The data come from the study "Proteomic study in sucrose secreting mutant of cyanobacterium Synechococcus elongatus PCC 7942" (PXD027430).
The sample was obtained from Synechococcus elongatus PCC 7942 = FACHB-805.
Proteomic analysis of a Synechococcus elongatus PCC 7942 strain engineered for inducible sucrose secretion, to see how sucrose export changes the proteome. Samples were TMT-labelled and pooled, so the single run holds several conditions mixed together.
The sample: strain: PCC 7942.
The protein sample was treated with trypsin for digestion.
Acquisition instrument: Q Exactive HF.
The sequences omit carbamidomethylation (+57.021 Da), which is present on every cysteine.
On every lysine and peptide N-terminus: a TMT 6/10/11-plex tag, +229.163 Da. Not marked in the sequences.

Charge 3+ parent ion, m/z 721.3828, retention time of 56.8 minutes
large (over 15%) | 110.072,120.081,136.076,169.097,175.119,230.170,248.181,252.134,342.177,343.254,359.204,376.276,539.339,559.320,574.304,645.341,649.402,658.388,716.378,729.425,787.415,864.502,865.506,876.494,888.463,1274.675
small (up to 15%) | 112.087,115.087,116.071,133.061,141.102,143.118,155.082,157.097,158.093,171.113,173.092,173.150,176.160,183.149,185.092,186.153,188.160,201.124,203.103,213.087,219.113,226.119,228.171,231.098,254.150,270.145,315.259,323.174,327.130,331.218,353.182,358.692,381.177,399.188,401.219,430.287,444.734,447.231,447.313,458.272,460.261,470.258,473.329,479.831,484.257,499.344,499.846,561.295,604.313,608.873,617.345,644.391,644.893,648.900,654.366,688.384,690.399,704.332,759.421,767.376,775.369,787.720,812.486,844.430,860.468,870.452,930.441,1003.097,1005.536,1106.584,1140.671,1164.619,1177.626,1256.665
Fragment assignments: y1 175.119; y3 359.204; y4 458.272; y5 559.320; y6 658.388; y7 729.425; y8 876.494; y9 1005.536; y10 1106.584; y11 1177.626; y12 1274.675; b1 331.218; b2 460.261; b3 574.304; b4 645.341; b5 716.378; b6 787.415; b7 888.463; y1-17 158.093; y3-17 342.177; y12-18 1256.665; b7-18 870.452; a4 617.345; a5 688.384; a6 759.421; a7 860.468; int(ATP-18) 252.134; int(ATP) 270.145; int(PATE) 399.188; immonium R-17 112.087; immonium F 120.081; intact tag 230.170
Potential peptides:
1) TENAAATPATEFAVTVPSR (99%)
Formula: C91[13C]4H153N24[15N]O32; Calculated monoisotopic mass: 2161.1218 Da; Precursor error: +2.2 ppm; Explained intensity: 53%; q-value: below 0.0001